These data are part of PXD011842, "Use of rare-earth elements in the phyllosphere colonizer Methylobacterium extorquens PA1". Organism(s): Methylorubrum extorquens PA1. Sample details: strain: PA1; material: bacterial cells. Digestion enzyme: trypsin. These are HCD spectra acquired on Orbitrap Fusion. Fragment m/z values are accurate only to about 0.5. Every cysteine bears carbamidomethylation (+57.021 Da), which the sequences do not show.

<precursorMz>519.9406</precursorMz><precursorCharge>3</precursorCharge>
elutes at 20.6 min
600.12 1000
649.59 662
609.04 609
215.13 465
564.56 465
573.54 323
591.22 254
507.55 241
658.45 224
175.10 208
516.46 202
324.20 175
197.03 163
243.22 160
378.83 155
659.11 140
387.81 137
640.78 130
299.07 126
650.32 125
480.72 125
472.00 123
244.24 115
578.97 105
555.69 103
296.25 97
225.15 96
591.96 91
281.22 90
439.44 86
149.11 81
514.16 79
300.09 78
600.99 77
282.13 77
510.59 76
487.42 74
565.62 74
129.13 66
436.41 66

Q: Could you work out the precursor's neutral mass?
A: A neutral mass of 1556.800 Da follows from (m/z − 1.00728) × 3.

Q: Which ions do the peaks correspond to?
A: 175.10 (y(1)), 487.42 (y(3)), 387.81 (y(6)^2), 480.72 (y(8)^2), 516.46 (y(9)^2), 573.54 (y(10)^2), 609.04 (y(11)^2), 658.45 (y(12)^2), 439.44 (y(12)^3), 243.22 (b(2)), 436.41 (y(7)-H2O^2), 225.15 (b(2)-H2O), 324.20 (b(3)-H2O), 215.13 (a(2)), 514.16 (precursor-H2O^3)

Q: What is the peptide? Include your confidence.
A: ELVANAADATDRRR
Conf.: 99%

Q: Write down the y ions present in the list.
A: y1, y3, y6, y8, y9, y10, y11 and y12.

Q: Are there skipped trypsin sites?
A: The missed-cleavage count is 2, with no cut after R12 and R13.